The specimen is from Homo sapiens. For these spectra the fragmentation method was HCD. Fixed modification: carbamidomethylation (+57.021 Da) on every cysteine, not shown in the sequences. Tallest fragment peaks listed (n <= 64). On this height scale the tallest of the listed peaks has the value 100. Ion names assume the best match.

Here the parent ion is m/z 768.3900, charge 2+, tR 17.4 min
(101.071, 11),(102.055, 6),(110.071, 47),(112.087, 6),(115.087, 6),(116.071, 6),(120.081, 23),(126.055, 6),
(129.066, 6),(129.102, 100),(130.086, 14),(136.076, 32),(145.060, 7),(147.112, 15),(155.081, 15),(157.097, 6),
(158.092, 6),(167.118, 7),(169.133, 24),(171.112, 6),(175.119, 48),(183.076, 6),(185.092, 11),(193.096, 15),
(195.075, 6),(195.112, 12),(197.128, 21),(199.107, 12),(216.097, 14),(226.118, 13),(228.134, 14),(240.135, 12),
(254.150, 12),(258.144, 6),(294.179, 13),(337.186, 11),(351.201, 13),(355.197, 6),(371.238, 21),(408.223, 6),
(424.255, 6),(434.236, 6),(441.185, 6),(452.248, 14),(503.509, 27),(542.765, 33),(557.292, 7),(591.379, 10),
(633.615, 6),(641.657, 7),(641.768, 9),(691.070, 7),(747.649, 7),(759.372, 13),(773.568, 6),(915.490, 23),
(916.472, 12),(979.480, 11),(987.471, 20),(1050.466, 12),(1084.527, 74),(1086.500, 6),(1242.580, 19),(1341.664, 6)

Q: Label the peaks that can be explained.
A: y1 +R = 175.119; y3 +PV = 371.238; y9 = 987.471; y10 +P = 1084.527; y10²⁺ = 542.765; y12 +GT = 1242.580; y13 +V = 1341.664; b2 +PP = 195.112; b3 +V = 294.179; b4 +G = 351.201; b5 +T = 452.248; y1-NH3 = 158.092; b5-H2O = 434.236; a2 = 167.118; a5 = 424.255; internal VGT-H2O = 240.135; internal PVG = 254.150; internal VGT = 258.144; internal PVGT = 355.197; immonium E = 102.055; immonium R-NH3 = 112.087

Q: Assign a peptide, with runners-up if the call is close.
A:
* PPVGTPPSSESEPVR (prob. 99%)

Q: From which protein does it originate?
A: Hematopoietic lineage cell-specific protein (HCLS1, P14317), residues 304 to 318.

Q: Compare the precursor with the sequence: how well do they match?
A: The expected m/z is 768.3886, making the error +1.8 ppm.

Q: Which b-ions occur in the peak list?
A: b2, b3, b4 and b5.

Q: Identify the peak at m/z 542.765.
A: At m/z 542.765: y10²⁺, corresponding to the last 10 residues (PPSSESEPVR), charge 2+.